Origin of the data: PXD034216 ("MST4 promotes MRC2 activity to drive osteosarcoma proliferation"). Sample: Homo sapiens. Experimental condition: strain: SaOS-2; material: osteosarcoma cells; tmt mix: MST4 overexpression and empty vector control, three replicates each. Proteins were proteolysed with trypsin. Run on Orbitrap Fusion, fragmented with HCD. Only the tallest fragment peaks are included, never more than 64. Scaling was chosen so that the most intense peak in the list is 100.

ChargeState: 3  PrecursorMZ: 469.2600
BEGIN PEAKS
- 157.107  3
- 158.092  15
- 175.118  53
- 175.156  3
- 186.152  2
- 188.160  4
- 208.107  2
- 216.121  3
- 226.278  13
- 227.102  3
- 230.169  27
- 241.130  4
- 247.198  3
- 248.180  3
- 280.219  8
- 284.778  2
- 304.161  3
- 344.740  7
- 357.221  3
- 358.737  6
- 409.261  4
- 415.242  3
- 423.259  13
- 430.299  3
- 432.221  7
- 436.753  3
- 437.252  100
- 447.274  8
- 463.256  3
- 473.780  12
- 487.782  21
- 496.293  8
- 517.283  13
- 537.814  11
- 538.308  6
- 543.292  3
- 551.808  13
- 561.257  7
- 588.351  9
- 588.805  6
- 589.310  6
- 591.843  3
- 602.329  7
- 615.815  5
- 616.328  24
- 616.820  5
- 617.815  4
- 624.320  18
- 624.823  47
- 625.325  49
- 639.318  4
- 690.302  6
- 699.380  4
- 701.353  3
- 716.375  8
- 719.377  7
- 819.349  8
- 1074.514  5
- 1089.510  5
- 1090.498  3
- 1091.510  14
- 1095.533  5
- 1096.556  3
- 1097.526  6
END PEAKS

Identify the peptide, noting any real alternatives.
[+229.1629]-K[+229.1629]EEEQER
Certainty: near certain
Also possible: none

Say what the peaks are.
175.118 y1 +R, 304.161 y2 +E, 432.221 y3 +Q, 561.257 y4 +E, 690.302 y5 +E, 819.349 y6 +E, 358.737 b2 2+ +[+229.1629]-K[+229.1629]E, 423.259 b3 2+ +E, 487.782 b4 2+ +E, 551.808 b5 2+ +Q, 616.328 b6 2+ +E, 157.107 y1-H2O, 158.092 y1-NH3, 543.292 b5-NH3 2+, 463.256 prec-H2O 3+, 230.169 intact tag

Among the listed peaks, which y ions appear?
y1, y2, y3, y4, y5 and y6.

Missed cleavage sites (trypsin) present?
Total missed: 1 (after K1).

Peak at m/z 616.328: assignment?
The peak at m/z 616.328 is b6 2+: the first 6 residues (KEEEQE), charge 2+.

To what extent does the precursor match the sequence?
The error is -2.3 ppm, given a calculated m/z of 469.2611.